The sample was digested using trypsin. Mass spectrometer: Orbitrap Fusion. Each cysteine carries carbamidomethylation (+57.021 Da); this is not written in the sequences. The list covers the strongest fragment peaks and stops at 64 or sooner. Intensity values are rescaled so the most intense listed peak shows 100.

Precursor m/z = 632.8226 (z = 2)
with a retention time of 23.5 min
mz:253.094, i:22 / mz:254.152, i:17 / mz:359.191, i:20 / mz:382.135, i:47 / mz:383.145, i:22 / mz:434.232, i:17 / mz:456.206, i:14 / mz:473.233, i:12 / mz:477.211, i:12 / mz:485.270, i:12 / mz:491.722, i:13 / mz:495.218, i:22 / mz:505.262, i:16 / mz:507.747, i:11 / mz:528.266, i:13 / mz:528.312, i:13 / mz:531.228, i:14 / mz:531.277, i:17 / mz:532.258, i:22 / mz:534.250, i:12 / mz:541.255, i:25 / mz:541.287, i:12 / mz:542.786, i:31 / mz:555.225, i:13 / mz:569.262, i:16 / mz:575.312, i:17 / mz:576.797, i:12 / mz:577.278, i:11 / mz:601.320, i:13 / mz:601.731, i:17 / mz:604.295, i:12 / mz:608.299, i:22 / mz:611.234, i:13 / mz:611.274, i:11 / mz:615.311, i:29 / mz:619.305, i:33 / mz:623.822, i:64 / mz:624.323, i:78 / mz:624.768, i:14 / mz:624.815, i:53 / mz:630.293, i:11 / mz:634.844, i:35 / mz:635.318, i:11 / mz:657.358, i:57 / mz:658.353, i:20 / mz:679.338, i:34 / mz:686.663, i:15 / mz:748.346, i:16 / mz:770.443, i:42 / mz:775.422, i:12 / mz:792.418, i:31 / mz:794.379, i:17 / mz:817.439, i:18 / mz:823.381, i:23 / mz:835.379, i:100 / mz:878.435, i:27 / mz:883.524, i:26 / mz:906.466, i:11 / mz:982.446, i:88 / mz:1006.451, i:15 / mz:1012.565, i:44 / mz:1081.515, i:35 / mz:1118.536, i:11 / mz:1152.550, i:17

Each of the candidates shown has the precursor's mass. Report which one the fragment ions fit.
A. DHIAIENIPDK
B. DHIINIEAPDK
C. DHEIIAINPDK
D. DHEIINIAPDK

The answer is C.

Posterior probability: 0.90
Peak assignments: 624.323: p-NH3++; 623.822: p-H2O++; 657.358: y6; 382.135: b3; 1012.565: y9; 770.443: y7; 679.338: b6; 792.418: b7; 883.524: y8; 253.094: b2; 495.218: b4; 608.299: b5; 359.191: y3; 575.312: y10++; 456.206: y4-NH3; 473.233: y4; 477.211: b4-H2O; 906.466: b8; 1118.536: b10
Further peaks fit a co-eluting peptide: IAVFSENADTAK/2 at m/z 633.32, with 505.262: y5; 619.305: y6; 748.346: y7; 835.379: y8; 982.446: y9; 1081.515: y10; 1152.550: y11